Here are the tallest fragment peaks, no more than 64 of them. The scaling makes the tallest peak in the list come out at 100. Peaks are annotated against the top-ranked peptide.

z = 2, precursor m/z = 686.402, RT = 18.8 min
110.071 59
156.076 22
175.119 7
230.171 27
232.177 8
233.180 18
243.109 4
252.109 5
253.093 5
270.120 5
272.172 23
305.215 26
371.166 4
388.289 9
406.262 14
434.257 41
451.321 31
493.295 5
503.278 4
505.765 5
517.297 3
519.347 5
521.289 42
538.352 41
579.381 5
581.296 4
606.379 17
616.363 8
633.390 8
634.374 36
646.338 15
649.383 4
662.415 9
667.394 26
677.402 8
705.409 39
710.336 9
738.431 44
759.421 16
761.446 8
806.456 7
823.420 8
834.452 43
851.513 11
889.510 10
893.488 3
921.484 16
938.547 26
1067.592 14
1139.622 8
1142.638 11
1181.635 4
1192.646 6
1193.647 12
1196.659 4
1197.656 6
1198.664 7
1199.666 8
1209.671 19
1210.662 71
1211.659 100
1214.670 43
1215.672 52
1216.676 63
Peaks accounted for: 451.32 is y1; 538.35 is y2; 667.39 is y3; 738.43 is y4; 851.51 is y5; 938.55 is y6; 434.26 is b1; 521.29 is b2; 634.37 is b3; 705.41 is b4; 834.45 is b5; 921.48 is b6; 649.38 is y3-18; 503.28 is b2-18; 616.36 is b3-18; 406.26 is a1; 493.30 is a2; 606.38 is a3; 806.46 is a5; 893.49 is a6; 677.40 is precursor-18^2; 305.22 is cleaved tag
Candidate peptides:
* (+304.21)-ESIAESK(+304.21) (almost certain)
Modified residues: a TMTpro tag on the N-terminus and a TMTpro tag on K7 | Molecular formula: C47[13C]14H104N10[15N]4O20 | Theoretical neutral mass: 1370.7902 Da | Matched intensity: 40% | Bonds covered: 6 of 6 | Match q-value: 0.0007 | Protein's organism: Homo sapiens | Order not fixed by the main ion series: none

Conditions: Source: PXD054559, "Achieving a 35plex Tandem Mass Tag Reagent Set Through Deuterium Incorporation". Source species: Homo sapiens. Cell lysis in 8 M urea/EPPS, reduction (TCEP), alkylation (iodoacetamide), chloroform-methanol precipitation, Lys-C/trypsin digestion, TMTpro/TMTproD labelling with bridge channel, pooling, Sep-Pak desalting; Orbitrap Exploris 480 / Eclipse LC-MS/MS. Proteolysis was carried out with trypsin. Ion dissociation was performed by HCD.